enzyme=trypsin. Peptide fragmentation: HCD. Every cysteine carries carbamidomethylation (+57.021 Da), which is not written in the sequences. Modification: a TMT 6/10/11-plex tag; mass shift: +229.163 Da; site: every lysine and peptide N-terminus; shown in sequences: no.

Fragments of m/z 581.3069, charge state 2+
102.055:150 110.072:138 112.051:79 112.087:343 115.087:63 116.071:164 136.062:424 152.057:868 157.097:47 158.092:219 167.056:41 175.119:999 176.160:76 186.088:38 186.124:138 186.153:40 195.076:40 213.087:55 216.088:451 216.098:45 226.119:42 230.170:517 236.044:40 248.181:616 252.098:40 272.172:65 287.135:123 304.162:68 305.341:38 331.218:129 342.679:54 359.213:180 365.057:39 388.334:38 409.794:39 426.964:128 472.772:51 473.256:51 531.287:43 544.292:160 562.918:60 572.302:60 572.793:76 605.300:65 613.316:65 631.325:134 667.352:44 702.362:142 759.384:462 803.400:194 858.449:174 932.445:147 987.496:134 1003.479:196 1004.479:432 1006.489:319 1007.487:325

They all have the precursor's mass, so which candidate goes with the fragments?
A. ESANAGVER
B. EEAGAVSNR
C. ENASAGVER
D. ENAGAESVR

Answer: C, ENASAGVER.

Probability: 99%
Fragment assignments:
| m/z | ion |
|---|---|
| 102.06 | imm E |
| 112.09 | imm R-NH3 |
| 158.09 | y1-NH3 |
| 175.12 | y1 |
| 216.10 | internal SAG |
| 230.17 | cleaved tag |
| 287.14 | y2-NH3 |
| 304.16 | y2 |
| 331.22 | a1 |
| 359.21 | b1 |
| 473.26 | b2 |
| 531.29 | y5 |
| 544.29 | b3 |
| 572.30 | precursor-H2O^2 |
| 572.79 | precursor-NH3^2 |
| 613.32 | b4-H2O |
| 631.33 | b4 |
| 702.36 | b5 |
| 759.38 | b6 |
| 803.40 | y8 |
| 858.45 | b7 |
| 987.50 | b8 |